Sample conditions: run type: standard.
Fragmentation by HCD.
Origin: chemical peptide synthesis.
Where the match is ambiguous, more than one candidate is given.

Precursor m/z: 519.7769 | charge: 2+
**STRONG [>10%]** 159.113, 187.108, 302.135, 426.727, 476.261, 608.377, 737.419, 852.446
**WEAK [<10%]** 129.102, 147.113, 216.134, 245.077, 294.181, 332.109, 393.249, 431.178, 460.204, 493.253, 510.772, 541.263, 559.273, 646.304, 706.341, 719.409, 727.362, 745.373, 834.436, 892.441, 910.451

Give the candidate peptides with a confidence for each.
SVDESKVFK (confidence 99%)

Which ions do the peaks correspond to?
129.102 is y1-H2O, 147.113 is y1, 159.113 is a2, 187.108 is b2, 216.134 is int(SK), 245.077 is int(DE), 294.181 is y2, 302.135 is b3, 332.109 is int(DES), 393.249 is y3, 426.727 is y7(2+), 431.178 is b4, 460.204 is int(DESK), 476.261 is y8(2+), 510.772 is p-H2O(2+), 608.377 is y5, 646.304 is b6, 719.409 is y6-H2O, 727.362 is b7-H2O, 737.419 is y6, 745.373 is b7, 834.436 is y7-H2O, 852.446 is y7, 892.441 is b8